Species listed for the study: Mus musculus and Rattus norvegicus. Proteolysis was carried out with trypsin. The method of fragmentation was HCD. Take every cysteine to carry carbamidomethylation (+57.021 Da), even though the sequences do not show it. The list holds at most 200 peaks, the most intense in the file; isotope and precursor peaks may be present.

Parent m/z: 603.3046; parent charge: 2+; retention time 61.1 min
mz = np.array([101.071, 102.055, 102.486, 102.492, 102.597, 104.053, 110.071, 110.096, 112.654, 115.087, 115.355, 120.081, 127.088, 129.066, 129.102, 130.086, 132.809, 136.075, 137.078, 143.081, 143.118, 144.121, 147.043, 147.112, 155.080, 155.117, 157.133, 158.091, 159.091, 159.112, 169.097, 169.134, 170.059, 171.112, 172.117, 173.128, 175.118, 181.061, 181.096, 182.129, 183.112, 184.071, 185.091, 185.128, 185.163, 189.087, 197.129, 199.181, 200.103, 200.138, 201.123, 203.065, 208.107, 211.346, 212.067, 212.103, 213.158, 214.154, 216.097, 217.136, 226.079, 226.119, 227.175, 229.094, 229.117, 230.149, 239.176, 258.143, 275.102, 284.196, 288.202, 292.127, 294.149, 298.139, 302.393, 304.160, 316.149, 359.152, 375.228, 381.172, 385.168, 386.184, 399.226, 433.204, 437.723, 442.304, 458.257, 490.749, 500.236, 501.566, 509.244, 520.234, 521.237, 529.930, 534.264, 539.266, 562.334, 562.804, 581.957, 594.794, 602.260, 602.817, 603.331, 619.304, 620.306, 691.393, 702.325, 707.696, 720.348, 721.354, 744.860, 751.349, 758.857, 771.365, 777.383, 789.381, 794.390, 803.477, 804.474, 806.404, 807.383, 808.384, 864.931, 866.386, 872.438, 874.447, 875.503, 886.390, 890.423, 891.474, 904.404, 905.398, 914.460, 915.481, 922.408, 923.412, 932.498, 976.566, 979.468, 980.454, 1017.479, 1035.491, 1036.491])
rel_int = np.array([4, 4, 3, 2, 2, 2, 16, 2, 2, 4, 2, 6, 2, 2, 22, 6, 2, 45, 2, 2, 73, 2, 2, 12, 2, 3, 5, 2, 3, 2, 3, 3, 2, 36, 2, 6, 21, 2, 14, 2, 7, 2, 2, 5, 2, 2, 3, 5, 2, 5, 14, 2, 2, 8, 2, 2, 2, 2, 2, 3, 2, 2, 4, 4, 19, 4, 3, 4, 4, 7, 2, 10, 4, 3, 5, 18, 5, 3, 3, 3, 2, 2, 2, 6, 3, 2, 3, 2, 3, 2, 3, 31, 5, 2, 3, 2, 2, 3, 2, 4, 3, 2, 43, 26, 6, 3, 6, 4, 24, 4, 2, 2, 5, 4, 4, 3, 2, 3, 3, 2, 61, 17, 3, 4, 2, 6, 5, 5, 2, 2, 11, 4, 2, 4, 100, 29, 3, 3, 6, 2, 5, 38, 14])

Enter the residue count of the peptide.
Number of residues: 11.

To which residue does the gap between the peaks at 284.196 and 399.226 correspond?
The match is aspartate (D): gap 115.030, residue mass 115.027.

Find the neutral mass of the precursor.
1204.595 Da, i.e. (m/z − 1.00728) × 2.

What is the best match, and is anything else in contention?
GIIDSTVSEQ[Deamidated]R
Posterior probability: 99%
Other candidates: -

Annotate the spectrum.
ion	m/z
imm(E)	102.06
a2	143.12
a2 iso1	144.12
y1-NH3	158.09
b2	171.11
b2 iso1	172.12
int TV-CO	173.13
y1	175.12
int TV-H2O	183.11
int ST	189.09
int II-CO	199.18
int TV	201.12
int DS	203.07
int II	227.18
int ID	229.12
b3	284.20
int IDS-H2O	298.14
y2	304.16
int IDS	316.15
b4	399.23
y3	433.20
y9-H2O++	509.24
y4	520.23
y4 iso1	521.24
parent-NH3++	594.79
y5	619.30
y5 iso1	620.31
y6	720.35
y6 iso1	721.35
y7	807.38
y7 iso1	808.38
y8-H2O	904.40
y8-H2O iso1	905.40
y8	922.41
y8 iso1	923.41
y9-H2O	1017.48
y9	1035.49
y9 iso1	1036.49

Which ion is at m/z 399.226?
The ion b4 gives the peak at m/z 399.226; it corresponds to the first 4 residues (GIID), charge 1+.

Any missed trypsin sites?
No.

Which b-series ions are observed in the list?
b2, b3 and b4.